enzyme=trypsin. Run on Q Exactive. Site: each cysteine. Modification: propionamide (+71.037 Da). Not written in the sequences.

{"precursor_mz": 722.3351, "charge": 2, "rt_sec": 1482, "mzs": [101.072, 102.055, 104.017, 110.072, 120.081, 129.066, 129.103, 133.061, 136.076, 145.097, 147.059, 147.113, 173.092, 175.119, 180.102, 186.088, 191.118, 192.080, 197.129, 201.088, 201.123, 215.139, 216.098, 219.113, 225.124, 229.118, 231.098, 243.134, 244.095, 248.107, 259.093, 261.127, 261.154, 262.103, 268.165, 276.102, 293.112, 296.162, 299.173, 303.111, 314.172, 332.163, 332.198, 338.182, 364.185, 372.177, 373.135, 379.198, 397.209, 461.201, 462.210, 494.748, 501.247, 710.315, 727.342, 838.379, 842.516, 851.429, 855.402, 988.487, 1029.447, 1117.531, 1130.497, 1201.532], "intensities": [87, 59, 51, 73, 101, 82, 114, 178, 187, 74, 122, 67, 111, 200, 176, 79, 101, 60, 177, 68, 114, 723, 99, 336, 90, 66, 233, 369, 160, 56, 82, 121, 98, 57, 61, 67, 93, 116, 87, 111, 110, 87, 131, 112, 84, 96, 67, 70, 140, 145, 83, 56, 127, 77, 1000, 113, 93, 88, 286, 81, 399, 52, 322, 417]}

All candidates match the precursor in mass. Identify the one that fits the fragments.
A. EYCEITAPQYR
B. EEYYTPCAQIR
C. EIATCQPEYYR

The answer is C, EIATCQPEYYR. Tally of matched b and y ions: 3 for A, 2 for B and 10 for C.

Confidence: secure
Peak identities:
727.342 y5
215.139 a2
1201.532 y9
1029.447 y7
243.134 b2
1130.497 y8
855.402 y6
175.119 y1
136.076 imm(Y)
397.209 b4-18
501.247 y3
296.162 b3-18
838.379 y6-17
338.182 y2
173.092 int. AT
303.111 int. CQ
314.172 b3
293.112 int. EY
225.124 b2-18
101.072 imm(Q)
710.315 y5-17
145.097 int. AT-28
276.102 int. TC
102.055 a1
248.107 int. TC-28